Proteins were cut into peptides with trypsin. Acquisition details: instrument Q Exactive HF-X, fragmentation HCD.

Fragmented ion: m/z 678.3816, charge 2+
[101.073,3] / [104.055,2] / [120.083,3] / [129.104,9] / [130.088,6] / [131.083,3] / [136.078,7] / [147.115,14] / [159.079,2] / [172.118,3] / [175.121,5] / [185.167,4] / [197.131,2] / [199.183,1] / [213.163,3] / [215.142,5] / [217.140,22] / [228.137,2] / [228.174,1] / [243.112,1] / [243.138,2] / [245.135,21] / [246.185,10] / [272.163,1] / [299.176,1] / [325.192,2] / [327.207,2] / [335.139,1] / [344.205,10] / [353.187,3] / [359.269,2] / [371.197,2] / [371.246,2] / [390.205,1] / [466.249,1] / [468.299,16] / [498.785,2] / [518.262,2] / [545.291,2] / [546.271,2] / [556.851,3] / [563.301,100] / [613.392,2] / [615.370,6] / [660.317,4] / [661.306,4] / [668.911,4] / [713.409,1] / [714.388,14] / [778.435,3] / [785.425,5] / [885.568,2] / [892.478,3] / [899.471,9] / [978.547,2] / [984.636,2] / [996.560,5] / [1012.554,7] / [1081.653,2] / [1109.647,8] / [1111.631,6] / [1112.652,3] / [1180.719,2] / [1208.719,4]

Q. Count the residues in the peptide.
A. It contains 12 residues.

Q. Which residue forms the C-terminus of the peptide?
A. Lysine, written K.

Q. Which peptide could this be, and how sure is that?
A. MIVLNAPVQQDK (prob. 99%)

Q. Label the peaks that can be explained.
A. y1 +K (147.115) | y3 +QD (390.205) | y4 +Q (518.262) | y6 +PV (714.388) | y7 +A (785.425) | y8 +N (899.471) | y9 +L (1012.554) | y10 +V (1111.631) | b2 +MI (245.135) | b3 +V (344.205) | y1-H2O (129.104) | y1-NH3 (130.088) | a2 (217.140) | int LNA (299.176) | int PVQ (325.192) | int VLN (327.207) | immonium Q (101.073) | immonium M (104.055)
Looks chimeric with: YGNQNYFPPVR/2 at m/z 677.84, with y1 (175.121) | b3 (335.139) | y3 (371.246) | y4 (468.299) | y5 (615.370) | y6 (778.435) | y7 (892.478)